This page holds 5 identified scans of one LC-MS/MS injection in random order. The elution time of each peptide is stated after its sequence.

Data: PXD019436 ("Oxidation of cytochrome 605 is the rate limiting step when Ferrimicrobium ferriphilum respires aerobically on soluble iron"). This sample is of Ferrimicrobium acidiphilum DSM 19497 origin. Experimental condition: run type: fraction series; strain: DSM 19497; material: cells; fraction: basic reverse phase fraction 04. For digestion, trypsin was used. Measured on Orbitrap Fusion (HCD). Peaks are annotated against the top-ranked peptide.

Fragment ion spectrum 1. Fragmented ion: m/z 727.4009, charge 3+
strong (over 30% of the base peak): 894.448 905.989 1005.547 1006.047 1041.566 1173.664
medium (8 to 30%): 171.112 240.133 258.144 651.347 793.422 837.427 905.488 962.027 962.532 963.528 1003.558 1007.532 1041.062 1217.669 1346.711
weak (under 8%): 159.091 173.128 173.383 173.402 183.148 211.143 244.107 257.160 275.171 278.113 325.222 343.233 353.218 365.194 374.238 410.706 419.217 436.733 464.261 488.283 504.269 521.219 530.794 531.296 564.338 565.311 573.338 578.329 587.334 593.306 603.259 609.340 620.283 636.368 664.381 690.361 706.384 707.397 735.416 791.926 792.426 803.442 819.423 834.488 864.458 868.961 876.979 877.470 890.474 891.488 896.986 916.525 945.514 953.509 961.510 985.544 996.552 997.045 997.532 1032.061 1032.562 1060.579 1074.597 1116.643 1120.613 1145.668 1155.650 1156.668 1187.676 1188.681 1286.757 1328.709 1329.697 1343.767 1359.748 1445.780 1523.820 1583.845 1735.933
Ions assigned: 275.171: y2, 374.238: y3, 488.283: y4, 651.347: y5, 837.427: y6, 419.217: y6²⁺, 894.448: y7, 1007.532: y8, 504.269: y8²⁺, 1120.613: y9, 1217.669: y10, 609.340: y10²⁺, 1346.711: y11, 1445.780: y12, 791.926: y13²⁺, 876.979: y15²⁺, 905.488: y16²⁺, 962.027: y17²⁺, 1005.547: y18²⁺, 1041.062: y19²⁺, 171.112: b2, 258.144: b3, 735.416: b8, 834.488: b9, 963.528: b10, 1060.579: b11, 530.794: b11²⁺, 1173.664: b12, 587.334: b12²⁺, 1286.757: b13, 1343.767: b14, 953.509: b18²⁺, 257.160: y2-H2O, 410.706: y6-NH3²⁺, 1328.709: y11-H2O, 1329.697: y11-NH3, 1735.933: y15-NH3, 1032.061: y19-H2O²⁺, 240.133: b3-H2O, 353.218: b4-H2O, 945.514: b10-H2O, 1155.650: b12-H2O, 578.329: b12-H2O²⁺, 1145.668: a12, 183.148: internal-PL-CO, 211.143: internal-PL, 244.107: internal-GW, 278.113: internal-YN, 365.194: internal-GGLH, 521.219: internal-GWYN, 159.091: immonium W, 531.296: b11²⁺+i, 792.426: y13²⁺+i, 905.989: y16²⁺+i, 962.532: y17²⁺+i, 1006.047: y18²⁺+i, 1032.562: y19-H2O²⁺+i, 1041.566: y19²⁺+i
Top hit: VASIGGLHVEPLIGWYNVQK
Conf.: 0.99
Close rivals: nothing close
Retention time: 40.9 min

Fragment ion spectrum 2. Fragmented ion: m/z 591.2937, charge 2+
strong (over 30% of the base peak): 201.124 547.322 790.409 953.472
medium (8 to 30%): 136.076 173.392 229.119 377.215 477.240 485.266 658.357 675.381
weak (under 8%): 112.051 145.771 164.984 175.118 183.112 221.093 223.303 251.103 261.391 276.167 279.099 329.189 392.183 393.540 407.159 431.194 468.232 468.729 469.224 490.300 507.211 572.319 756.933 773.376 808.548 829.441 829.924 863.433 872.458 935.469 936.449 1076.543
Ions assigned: 175.118: y1, 276.167: y2, 377.215: y3, 490.300: y4, 547.322: y5, 675.381: y6, 790.409: y7, 953.472: y8, 477.240: y8²⁺, 229.119: b2, 392.183: b3, 507.211: b4, 658.357: y6-NH3, 329.189: y6-H2O²⁺, 773.376: y7-NH3, 935.469: y8-H2O, 936.449: y8-NH3, 468.232: y8-H2O²⁺, 468.729: y8-NH3²⁺, 201.124: a2, 251.103: internal-YN[Deamidated]-CO, 279.099: internal-YN[Deamidated], 407.159: internal-YN[Deamidated]Q, 136.076: immonium Y
Top hit: DIYN[Deamidated]QGLTTR
Conf.: 0.99
Close rivals: nothing close
Retention time: 28.2 min

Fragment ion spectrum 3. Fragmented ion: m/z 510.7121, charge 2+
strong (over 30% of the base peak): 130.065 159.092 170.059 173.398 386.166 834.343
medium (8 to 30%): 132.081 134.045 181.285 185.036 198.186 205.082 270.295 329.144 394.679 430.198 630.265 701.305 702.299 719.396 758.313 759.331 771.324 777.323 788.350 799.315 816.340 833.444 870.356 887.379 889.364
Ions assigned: 134.045: y1, 205.082: y2, 777.323: y6, 834.343: y7, 630.265: b5, 816.340: b6, 887.379: b7, 799.315: b6-NH3, 870.356: b7-NH3, 788.350: a6, 159.092: immonium W
Top hit: WGDRDWAD
Conf.: 0.99
Close rivals: nothing close
Retention time: 29.5 min

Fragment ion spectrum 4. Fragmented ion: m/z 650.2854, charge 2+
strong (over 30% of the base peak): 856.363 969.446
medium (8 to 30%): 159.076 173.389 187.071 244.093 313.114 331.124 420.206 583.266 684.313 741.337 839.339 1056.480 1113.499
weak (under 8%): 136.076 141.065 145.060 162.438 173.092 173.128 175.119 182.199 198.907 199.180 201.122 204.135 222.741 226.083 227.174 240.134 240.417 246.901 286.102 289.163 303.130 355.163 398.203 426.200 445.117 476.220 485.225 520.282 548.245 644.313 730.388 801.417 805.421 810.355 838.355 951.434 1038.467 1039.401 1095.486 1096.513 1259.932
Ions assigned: 175.119: y1, 289.163: y2, 420.206: y3, 583.266: y4, 684.313: y5, 741.337: y6, 856.363: y7, 969.446: y8, 485.225: y8²⁺, 1056.480: y9, 1113.499: y10, 187.071: b2, 244.093: b3, 331.124: b4, 838.355: y7-H2O, 839.339: y7-NH3, 951.434: y8-H2O, 476.220: y8-H2O²⁺, 1038.467: y9-H2O, 1095.486: y10-H2O, 548.245: y10-H2O²⁺, 226.083: b3-H2O, 313.114: b4-H2O, 426.200: b5-H2O, 159.076: a2, 303.130: a4, 145.060: internal-GS, 173.128: internal-SL-CO, 201.122: internal-SL, 136.076: immonium Y
Top hit: DAGSLN[Deamidated]GTYMNR
Conf.: 0.99
Close rivals: nothing close
Retention time: 25.8 min

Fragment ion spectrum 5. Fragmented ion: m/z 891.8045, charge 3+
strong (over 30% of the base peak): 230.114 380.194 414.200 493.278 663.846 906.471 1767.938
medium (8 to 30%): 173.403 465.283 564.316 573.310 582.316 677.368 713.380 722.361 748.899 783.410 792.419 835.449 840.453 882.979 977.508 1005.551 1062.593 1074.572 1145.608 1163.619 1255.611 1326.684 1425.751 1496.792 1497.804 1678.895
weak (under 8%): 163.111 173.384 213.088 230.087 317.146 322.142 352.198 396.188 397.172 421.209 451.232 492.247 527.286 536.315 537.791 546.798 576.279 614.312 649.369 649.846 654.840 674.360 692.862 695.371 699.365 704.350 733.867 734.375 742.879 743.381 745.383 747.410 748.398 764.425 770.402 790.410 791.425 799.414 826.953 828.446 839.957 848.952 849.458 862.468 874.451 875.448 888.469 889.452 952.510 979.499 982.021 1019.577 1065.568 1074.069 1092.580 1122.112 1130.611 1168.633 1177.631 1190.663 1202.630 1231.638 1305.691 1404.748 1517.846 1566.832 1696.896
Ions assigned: 230.114: y2, 317.146: y3, 414.200: y4, 527.286: y5, 695.371: y7, 977.508: y11, 1177.631: y13, 722.361: b6, 835.449: b7, 1005.551: b9, 1092.580: b10, 546.798: b10²⁺, 1163.619: b11, 582.316: b11²⁺, 1326.684: b12, 663.846: b12²⁺, 1425.751: b13, 713.380: b13²⁺, 1496.792: b14, 748.899: b14²⁺, 792.419: b15²⁺, 1696.896: b16, 848.952: b16²⁺, 1767.938: b17, 1074.069: b22²⁺, 1130.611: b23²⁺, 213.088: y2-NH3, 396.188: y4-H2O, 397.172: y4-NH3, 677.368: y7-H2O, 1231.638: y14-NH3, 704.350: b6-H2O, 888.469: b8-H2O, 889.452: b8-NH3, 1074.572: b10-H2O, 537.791: b10-H2O²⁺, 1145.608: b11-H2O, 573.310: b11-H2O²⁺, 654.840: b12-H2O²⁺, 783.410: b15-H2O²⁺, 1678.895: b16-H2O, 839.957: b16-H2O²⁺, 840.453: b16-NH3²⁺, 952.510: b19-H2O²⁺, 322.142: internal-SAY, 380.194: internal-PGGPA, 421.209: internal-VSAY, 493.278: internal-PGGPAI, 849.458: b16²⁺+i, 1497.804: b14+i
Top hit: LSHQQQLAVSAYVASLAPGGPAIPSPN
Conf.: 0.99
Close rivals: nothing close
Retention time: 41.3 min